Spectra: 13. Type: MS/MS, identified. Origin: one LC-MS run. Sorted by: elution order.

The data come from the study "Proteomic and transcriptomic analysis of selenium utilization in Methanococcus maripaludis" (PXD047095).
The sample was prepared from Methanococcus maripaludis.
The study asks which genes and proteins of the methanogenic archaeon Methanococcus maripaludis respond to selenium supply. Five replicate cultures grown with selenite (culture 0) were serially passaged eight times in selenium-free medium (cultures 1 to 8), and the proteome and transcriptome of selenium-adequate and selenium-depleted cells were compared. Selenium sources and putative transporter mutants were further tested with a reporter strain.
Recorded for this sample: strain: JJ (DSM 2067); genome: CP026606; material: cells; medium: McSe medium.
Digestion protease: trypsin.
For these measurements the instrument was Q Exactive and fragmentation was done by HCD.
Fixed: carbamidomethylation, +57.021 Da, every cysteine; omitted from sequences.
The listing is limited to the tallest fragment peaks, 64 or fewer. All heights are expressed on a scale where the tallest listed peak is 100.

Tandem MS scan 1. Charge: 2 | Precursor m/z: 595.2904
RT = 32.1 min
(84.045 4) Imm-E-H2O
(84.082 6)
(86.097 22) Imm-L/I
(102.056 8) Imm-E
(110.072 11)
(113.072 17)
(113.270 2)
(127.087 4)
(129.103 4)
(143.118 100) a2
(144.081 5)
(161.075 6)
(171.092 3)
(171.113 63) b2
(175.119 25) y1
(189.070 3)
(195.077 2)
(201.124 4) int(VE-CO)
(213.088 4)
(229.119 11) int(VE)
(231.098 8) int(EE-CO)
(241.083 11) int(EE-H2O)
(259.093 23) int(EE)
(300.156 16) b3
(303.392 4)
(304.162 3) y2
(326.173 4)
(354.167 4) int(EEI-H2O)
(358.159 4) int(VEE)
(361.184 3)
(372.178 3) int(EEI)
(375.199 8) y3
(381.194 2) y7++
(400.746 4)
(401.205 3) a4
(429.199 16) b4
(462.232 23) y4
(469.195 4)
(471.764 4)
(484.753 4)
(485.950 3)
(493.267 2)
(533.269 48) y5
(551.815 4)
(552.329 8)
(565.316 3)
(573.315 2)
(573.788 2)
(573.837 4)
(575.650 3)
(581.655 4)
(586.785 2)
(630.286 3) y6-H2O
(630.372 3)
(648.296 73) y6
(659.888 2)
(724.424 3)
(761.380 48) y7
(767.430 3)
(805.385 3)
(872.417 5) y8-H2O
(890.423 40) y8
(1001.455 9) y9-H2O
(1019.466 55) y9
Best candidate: AVEEIDASAER
Est. probability: 99%
Monoisotopic mass: 1188.5622 Da
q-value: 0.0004

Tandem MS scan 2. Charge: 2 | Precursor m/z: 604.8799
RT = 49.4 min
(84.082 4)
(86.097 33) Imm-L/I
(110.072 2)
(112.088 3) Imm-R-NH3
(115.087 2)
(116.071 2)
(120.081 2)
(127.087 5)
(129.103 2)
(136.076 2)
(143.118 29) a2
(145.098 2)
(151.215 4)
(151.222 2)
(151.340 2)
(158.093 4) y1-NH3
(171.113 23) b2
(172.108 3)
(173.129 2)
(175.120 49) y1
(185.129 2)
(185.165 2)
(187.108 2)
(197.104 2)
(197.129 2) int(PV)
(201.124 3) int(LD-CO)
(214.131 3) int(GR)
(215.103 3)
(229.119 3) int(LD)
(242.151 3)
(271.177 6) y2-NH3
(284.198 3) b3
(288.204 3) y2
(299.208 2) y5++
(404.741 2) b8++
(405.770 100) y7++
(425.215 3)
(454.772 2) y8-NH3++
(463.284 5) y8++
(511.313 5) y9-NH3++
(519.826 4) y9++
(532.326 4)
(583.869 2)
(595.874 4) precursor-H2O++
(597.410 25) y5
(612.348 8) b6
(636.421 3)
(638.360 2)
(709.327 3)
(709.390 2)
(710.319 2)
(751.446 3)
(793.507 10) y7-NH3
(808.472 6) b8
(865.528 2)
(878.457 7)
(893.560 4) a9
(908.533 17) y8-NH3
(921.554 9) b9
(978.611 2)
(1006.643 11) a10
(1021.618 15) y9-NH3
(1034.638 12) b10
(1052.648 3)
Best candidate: AVLDGRPVIIR
Est. probability: 99%
Monoisotopic mass: 1207.7401 Da
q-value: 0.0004

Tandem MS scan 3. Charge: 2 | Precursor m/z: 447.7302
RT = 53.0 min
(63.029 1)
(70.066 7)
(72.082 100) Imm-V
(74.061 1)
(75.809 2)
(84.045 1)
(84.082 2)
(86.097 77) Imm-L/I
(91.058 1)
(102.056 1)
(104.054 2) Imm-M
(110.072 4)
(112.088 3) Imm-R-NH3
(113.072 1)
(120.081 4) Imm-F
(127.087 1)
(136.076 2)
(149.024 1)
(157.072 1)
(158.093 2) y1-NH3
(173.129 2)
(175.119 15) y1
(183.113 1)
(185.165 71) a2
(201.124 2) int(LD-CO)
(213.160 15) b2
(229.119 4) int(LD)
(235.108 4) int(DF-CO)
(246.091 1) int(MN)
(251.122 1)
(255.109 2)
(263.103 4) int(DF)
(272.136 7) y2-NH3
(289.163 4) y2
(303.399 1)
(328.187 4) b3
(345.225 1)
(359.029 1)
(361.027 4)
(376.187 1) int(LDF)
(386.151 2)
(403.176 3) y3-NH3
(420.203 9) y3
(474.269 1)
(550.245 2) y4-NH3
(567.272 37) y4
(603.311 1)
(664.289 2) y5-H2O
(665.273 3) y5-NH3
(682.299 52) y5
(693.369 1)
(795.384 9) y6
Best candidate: VLDFMNR
Est. probability: 99%
Monoisotopic mass: 893.4429 Da
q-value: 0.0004

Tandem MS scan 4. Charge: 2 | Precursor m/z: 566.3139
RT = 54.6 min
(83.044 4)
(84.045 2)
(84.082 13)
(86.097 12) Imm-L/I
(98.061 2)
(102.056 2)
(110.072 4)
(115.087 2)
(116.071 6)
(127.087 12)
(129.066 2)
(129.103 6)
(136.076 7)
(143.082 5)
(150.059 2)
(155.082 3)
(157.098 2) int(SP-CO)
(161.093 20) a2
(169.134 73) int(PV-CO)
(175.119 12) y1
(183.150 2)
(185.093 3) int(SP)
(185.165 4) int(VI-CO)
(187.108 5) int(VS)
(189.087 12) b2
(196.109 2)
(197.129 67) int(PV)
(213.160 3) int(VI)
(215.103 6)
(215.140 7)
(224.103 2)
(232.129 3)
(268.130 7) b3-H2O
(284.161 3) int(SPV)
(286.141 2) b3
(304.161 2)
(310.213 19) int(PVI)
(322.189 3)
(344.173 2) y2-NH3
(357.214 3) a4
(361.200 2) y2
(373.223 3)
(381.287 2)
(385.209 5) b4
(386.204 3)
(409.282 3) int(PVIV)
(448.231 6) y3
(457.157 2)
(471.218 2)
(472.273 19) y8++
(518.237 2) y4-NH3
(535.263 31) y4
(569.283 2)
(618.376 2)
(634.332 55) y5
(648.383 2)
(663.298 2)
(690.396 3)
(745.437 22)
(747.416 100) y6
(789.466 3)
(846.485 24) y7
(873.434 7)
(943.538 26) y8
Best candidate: TSPVIVSSWR
Est. probability: 99%
Monoisotopic mass: 1130.6084 Da
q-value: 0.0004

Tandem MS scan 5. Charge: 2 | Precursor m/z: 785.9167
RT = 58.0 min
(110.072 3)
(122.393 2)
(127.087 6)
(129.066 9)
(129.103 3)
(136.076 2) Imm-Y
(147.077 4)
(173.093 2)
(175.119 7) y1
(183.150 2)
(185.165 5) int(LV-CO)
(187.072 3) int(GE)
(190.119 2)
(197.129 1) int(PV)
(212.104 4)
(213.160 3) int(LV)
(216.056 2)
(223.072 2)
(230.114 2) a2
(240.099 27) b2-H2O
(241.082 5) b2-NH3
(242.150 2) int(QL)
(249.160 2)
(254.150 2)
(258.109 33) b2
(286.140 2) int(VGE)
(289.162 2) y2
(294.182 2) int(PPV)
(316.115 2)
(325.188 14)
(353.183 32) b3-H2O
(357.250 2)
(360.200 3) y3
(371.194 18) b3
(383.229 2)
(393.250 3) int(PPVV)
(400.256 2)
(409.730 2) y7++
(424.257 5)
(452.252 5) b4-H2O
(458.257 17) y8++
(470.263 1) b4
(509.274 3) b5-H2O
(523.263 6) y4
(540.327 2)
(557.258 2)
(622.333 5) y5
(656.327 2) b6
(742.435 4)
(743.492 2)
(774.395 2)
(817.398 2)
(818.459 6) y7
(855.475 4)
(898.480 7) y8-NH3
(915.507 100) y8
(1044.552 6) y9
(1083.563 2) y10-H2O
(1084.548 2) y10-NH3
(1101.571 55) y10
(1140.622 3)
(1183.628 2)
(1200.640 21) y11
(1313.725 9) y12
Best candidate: EQLVGEPPVVYANR
Est. probability: 99%
Monoisotopic mass: 1569.8151 Da
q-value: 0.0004

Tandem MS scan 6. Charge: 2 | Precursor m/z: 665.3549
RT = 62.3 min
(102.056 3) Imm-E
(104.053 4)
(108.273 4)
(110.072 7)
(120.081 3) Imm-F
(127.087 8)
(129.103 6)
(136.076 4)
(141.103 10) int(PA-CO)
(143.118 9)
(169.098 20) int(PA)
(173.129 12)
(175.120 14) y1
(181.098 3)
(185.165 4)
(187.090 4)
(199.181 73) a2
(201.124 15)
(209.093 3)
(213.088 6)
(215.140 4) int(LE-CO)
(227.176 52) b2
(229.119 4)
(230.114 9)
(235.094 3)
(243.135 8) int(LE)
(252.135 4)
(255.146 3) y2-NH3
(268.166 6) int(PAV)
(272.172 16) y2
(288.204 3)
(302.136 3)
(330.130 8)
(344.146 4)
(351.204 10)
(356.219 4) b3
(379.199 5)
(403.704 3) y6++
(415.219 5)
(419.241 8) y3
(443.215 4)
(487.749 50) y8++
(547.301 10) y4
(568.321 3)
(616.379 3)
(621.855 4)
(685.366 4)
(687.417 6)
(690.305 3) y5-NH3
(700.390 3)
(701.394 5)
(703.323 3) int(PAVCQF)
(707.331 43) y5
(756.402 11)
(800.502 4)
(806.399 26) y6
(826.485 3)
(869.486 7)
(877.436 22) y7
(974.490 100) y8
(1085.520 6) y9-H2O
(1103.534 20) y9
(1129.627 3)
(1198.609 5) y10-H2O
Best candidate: LLEPAVCQFPR
Est. probability: 99%
Monoisotopic mass: 1328.6911 Da
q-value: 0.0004

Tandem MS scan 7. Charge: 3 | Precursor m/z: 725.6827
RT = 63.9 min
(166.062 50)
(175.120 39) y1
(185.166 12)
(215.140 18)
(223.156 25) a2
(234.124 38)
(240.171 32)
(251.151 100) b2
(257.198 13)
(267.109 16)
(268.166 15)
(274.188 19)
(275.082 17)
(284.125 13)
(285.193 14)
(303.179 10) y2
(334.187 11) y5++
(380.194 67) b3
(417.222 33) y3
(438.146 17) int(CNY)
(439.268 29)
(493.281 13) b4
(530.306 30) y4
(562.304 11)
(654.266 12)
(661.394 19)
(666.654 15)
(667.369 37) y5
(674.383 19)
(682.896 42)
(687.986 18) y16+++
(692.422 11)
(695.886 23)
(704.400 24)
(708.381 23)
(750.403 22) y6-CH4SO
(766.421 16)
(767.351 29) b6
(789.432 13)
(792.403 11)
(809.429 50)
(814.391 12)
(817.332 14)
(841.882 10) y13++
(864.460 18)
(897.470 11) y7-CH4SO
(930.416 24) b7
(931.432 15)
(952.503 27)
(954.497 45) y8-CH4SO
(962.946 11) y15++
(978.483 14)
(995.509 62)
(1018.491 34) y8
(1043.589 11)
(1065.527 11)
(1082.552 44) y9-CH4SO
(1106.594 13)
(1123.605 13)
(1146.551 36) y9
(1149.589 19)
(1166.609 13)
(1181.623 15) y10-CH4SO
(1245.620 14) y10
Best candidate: IHEICNYVQGFM(ox)HLNQR
Est. probability: 99%
Monoisotopic mass: 2174.0150 Da
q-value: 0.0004

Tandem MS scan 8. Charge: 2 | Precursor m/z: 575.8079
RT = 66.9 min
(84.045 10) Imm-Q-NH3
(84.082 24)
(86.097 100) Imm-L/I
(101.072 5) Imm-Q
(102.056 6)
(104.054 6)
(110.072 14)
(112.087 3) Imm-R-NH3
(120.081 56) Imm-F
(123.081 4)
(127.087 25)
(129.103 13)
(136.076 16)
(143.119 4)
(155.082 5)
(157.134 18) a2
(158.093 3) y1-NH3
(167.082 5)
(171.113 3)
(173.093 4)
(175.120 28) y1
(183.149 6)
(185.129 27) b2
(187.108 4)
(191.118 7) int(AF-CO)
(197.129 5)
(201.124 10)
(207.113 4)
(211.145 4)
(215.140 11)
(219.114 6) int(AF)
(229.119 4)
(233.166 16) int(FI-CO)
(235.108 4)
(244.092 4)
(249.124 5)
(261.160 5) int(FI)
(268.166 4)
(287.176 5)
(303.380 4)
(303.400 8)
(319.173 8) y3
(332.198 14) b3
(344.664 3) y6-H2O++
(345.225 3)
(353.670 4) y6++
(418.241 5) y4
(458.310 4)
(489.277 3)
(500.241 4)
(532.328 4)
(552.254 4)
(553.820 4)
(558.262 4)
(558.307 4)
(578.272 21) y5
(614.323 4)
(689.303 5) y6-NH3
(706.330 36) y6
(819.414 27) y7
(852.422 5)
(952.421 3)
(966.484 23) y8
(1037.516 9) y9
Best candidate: IAFIQCVGSR
Est. probability: 99%
Monoisotopic mass: 1149.5965 Da
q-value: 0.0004

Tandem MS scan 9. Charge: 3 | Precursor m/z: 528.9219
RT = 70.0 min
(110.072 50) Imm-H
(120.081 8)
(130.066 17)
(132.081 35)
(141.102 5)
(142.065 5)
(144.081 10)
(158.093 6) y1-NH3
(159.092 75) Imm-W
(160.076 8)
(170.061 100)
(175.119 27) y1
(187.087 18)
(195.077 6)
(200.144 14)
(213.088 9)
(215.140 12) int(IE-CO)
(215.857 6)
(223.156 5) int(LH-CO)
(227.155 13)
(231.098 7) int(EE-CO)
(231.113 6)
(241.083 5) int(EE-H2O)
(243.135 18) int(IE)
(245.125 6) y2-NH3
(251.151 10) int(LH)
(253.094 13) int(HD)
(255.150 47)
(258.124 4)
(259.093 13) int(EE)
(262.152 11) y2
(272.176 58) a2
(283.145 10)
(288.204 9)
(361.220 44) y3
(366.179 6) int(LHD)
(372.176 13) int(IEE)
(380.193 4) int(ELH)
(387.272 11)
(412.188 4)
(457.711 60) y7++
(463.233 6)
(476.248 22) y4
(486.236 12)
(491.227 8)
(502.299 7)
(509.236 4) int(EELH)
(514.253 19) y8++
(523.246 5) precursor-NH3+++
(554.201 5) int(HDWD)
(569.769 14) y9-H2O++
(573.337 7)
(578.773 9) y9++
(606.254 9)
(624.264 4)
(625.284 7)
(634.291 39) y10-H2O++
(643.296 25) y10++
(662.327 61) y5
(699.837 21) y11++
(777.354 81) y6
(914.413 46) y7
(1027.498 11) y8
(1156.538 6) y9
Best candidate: WIEELHDWDVSR
Est. probability: 99%
Monoisotopic mass: 1583.7369 Da
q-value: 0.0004

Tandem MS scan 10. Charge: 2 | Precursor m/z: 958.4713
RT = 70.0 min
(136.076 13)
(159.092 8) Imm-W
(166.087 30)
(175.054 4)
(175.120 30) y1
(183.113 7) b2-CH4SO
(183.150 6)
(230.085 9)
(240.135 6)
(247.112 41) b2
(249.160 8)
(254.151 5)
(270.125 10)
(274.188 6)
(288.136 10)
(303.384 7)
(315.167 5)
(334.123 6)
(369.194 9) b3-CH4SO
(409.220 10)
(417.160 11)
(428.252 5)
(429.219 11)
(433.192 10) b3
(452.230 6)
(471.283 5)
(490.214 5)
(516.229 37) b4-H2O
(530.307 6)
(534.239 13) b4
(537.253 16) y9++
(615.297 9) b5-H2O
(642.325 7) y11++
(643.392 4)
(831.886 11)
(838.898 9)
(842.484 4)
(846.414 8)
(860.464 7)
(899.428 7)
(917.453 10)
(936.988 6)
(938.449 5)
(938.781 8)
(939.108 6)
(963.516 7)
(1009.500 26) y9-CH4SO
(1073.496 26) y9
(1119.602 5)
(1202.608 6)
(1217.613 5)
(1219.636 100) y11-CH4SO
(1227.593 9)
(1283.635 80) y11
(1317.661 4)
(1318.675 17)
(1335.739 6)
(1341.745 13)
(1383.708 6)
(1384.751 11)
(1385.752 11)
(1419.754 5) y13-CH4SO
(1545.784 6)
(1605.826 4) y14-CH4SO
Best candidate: VM(ox)WTVPLPGQM(ox)GFHQR
Est. probability: 90%
Monoisotopic mass: 1914.9233 Da
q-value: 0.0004

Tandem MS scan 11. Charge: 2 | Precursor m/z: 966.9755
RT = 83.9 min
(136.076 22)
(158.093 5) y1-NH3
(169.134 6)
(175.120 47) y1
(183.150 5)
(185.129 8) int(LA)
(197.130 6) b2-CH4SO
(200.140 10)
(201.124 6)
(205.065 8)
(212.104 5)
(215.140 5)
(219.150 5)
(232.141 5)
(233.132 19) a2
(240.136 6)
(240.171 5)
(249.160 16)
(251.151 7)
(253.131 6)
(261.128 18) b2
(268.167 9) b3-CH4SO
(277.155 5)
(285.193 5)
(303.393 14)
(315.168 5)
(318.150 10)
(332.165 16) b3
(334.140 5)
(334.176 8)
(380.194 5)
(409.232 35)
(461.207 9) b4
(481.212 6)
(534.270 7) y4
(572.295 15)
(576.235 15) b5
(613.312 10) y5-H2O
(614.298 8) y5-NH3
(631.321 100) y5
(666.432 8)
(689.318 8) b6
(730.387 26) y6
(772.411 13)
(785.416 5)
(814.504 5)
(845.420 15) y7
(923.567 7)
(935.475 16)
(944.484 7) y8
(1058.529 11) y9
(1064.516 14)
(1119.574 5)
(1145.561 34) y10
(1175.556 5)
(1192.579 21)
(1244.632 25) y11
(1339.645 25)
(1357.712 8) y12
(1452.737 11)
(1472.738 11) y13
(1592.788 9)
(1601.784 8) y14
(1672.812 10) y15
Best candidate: M(ox)LAEDIVSNVDVPPFDR
Est. probability: 99%
Monoisotopic mass: 1931.9299 Da
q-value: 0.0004

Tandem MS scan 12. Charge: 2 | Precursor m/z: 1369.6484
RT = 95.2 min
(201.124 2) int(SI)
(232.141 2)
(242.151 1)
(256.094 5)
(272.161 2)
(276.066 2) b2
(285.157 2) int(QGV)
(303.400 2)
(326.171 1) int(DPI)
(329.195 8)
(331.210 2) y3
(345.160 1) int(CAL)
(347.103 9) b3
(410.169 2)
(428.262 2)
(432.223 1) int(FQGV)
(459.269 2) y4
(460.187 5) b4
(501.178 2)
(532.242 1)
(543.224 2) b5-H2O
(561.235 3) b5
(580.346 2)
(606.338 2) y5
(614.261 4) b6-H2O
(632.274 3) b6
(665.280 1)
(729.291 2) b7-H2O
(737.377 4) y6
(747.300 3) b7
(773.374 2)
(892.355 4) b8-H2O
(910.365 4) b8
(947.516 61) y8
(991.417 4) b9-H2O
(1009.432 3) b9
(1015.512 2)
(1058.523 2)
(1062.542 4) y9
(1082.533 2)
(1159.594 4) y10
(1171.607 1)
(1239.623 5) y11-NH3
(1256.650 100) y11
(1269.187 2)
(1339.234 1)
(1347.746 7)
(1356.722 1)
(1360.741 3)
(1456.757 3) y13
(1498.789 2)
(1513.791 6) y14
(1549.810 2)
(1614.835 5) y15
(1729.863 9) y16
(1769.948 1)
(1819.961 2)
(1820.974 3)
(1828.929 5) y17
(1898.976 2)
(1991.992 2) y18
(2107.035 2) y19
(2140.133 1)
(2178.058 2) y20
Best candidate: DCALTADYVDTGSIPPDPIMFQGVR
Est. probability: 99%
Monoisotopic mass: 2737.2728 Da
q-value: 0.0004

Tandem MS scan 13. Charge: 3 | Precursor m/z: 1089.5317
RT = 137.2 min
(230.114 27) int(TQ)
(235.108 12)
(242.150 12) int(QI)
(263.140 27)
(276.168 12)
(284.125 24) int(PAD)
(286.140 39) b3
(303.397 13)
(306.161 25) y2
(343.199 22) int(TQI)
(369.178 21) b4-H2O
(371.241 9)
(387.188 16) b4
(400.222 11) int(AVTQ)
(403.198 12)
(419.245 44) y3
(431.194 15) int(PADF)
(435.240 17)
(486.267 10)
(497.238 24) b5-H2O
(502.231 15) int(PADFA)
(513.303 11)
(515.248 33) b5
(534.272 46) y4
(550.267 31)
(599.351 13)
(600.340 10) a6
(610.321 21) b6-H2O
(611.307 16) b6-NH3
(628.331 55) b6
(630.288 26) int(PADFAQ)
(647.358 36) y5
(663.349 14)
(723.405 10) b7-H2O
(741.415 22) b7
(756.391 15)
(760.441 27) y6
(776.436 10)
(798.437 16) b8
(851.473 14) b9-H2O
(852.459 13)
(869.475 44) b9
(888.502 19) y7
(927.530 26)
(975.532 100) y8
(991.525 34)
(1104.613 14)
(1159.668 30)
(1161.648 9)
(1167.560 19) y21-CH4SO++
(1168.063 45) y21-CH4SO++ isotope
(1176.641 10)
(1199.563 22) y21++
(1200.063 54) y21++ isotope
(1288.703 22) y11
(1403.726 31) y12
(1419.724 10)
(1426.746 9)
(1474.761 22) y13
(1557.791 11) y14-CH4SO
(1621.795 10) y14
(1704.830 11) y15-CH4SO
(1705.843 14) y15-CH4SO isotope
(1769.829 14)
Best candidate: DAVTQILGAPADFAQM(ox)M(ox)ADEAISQILDLMR
Est. probability: 99%
Monoisotopic mass: 3265.5669 Da